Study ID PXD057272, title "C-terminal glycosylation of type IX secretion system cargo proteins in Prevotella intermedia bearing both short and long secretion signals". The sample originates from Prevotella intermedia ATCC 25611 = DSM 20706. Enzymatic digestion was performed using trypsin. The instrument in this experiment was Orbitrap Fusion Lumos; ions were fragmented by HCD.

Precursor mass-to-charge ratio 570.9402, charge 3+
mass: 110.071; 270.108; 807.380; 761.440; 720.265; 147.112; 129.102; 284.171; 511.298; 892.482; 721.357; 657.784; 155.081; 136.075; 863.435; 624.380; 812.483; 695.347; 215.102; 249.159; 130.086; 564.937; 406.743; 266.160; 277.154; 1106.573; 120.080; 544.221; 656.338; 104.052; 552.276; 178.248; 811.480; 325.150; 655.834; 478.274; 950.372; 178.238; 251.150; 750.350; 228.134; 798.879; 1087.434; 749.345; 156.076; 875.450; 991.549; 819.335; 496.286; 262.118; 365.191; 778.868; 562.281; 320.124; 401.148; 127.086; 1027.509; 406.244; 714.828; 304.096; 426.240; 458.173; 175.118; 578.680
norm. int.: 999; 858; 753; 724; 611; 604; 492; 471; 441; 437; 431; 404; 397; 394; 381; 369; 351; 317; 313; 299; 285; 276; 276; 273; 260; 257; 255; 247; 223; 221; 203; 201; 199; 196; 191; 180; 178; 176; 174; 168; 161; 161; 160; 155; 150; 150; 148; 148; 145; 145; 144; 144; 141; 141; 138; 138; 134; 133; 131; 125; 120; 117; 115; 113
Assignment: PGDMGFDVMHINIHK, 0.99
Modified residues: none
Error: -1.8 ppm
Share of listed intensity explained: 72%
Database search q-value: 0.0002
Protein: Probable glycine dehydrogenase (decarboxylating) subunit 2 (gcvPB, A0A246ET99)
Species: Prevotella intermedia
Neutral mass: 1709.799 Da
Residues the ladder does not order: none
Fragment ions: 147.112 is y1, 284.171 is y2, 511.298 is y4, 624.380 is y5, 761.440 is y6, 892.482 is y7, 991.549 is y8, 1106.573 is y9, 655.834 is y11++, 721.357 is y12++, 778.868 is y13++, 807.380 is y14++, 155.081 is b2, 270.108 is b3, 401.148 is b4, 458.173 is b5, 720.265 is b7, 819.335 is b8, 950.372 is b9, 1087.434 is b10, 544.221 is b10++, 657.784 is b12++, 129.102 is y1-H2O, 130.086 is y1-NH3, 266.160 is y2-H2O, 875.450 is y7-NH3, 127.086 is a2, 564.937 is precursor-H2O+++, 215.102 is internal-DV, 228.134 is internal-IN, 251.150 is internal-HI, 304.096 is internal-GDM, 320.124 is internal-GFD, 365.191 is internal-HIN, 478.274 is internal-HINI, 104.052 is imm. M, 110.071 is imm. H, 120.080 is imm. F, 656.338 is y11++ isotope